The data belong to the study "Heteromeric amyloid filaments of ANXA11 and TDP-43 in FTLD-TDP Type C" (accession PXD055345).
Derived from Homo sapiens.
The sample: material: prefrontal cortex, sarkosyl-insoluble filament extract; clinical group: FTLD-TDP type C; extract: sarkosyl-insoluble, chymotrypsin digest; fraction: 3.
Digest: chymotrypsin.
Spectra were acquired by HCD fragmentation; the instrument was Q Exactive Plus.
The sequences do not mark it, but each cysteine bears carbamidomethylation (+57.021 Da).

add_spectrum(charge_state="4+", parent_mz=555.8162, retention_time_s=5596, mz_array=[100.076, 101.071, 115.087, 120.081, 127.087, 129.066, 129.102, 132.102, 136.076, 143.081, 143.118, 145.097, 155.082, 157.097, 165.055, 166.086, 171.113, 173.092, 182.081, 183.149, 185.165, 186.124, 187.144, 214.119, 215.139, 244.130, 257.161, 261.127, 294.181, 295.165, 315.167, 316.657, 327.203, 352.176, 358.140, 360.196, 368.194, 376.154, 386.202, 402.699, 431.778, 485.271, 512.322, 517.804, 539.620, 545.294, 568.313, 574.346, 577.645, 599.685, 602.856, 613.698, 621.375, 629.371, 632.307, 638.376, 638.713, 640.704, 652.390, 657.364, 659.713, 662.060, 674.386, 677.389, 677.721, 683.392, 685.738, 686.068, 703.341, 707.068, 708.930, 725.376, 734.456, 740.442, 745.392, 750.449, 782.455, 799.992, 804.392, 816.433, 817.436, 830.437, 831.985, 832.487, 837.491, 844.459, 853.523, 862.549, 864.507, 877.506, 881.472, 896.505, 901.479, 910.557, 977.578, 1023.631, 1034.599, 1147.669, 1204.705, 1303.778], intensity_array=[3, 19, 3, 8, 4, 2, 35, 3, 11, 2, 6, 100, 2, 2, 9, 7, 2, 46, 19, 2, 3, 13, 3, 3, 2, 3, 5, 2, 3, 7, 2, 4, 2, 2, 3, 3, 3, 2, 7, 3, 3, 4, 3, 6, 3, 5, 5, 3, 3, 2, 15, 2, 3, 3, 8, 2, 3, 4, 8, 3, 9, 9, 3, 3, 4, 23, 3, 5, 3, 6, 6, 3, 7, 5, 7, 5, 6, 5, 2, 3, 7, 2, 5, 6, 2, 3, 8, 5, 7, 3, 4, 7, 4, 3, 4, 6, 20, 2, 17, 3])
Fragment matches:
* 101.071 = int(AG-28)
* 115.087 = int(AA-28)
* 129.066 = int(AG)
* 129.102 = int(VG-28)
* 136.076 = imm Y
* 143.081 = int(AA)
* 143.118 = int(GI-28)
* 145.097 = a2
* 155.082 = b2-18
* 157.097 = int(VG)
* 171.113 = int(GI)
* 173.092 = b2
* 182.081 = y1
* 186.124 = int(GK)
* 244.130 = b3
* 257.161 = int(AGK)
* 261.127 = int(M(+15.99)L)
* 295.165 = y2
* 315.167 = int(GKE)
* 327.203 = int(VGIG)
* 358.140 = int(EVM(+15.99)-18)
* 360.196 = int(VM(+15.99)L)
* 376.154 = int(EVM(+15.99))
* 386.202 = int(AGKE)
* 402.699 = b8(2+)
* 431.778 = y7(2+)
* 517.804 = y9(2+)
* 574.346 = y10(2+)
* 602.856 = y11(2+)
* 621.375 = y5
* 640.704 = y17(3+)
* 652.390 = y12(2+)
* 659.713 = y18(3+)
* 683.392 = y19(3+)
* 707.068 = y20(3+)
* 708.930 = y13(2+)
* 734.456 = y6
* 750.449 = y14-64(2+)
* 782.455 = y14(2+)
* 804.392 = b8
* 831.985 = y15(2+)
* 832.487 = y15(2+) iso1
* 862.549 = y7
* 864.507 = y16-64(2+)
* 896.505 = y16(2+)
* 977.578 = y8
* 1034.599 = y9
* 1204.705 = y11
* 1303.778 = y12
Putative peptide: TAAGKEVM(+15.99)LVGIGDKIRGILY [near certain]
Formula: C99H170N26O29S | Calculated mass: 2219.2348 Da | Mass error: +0.4 ppm | Bonds covered: 18 of 20 | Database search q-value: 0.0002 | Source protein: ATP synthase F(1) complex subunit gamma, mitochondrial (ATP5F1C, P36542)